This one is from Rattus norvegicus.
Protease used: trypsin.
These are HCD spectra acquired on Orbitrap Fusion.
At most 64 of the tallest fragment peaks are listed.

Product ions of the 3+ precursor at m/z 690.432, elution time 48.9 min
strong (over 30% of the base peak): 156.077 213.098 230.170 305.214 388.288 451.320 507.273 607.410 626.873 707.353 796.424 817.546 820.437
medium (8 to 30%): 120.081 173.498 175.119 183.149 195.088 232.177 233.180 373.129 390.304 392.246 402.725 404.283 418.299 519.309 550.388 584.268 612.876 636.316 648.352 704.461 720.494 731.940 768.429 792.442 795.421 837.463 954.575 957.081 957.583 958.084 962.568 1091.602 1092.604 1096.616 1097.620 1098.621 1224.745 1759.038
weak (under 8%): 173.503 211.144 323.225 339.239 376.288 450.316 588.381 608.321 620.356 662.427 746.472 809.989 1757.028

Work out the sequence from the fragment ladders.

Precursor m/z = 690.432, charge = 3+, neutral mass = 2068.274 Da.

Starting from water plus a proton (19.018), the y series reads from the C-terminus:
y1 451.320: +432.302 = K(+304.21)
y2 550.388: +99.068 = V
y3 607.410: +57.022 = G
y4 720.494: +113.084 = L/I
y5 817.546: +97.052 = P
Difference between MH+ and the last y ion: 1251.74 = a gap that this step does not resolve

The b ions, taken from the N-terminus, build up from a proton (1.007):
b1 392.246: +391.239 = S with the terminal +304.21
b2 507.273: +115.027 = D
b3 636.316: +129.043 = E
b4 707.353: +71.037 = A
b5 820.437: +113.084 = L/I

Between the cleavages of b 820.437 and y 817.546, by the precursor mass: 432.31 = K(+304.21)

It matches [+304.2071]-SDEALK[+304.2071]PLGVK[+304.2071], which is 2068.271 Da by calculation. The steps do not tell L from I, so the letters chosen there are not shown by the ladders.

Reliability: secure
Labelled peaks: 451.320 -> y1, 817.546 -> y5, 305.214 -> intact tag, 707.353 -> b4, 626.873 -> b6 2+, 607.410 -> y3, 820.437 -> b5, 507.273 -> b2, 636.316 -> b3, 550.388 -> y2, 392.246 -> b1, 720.494 -> y4, 792.442 -> a5, 731.940 -> b8 2+, 809.989 -> b10 2+, 608.321 -> a3, 746.472 -> int. EALK[+304.2071]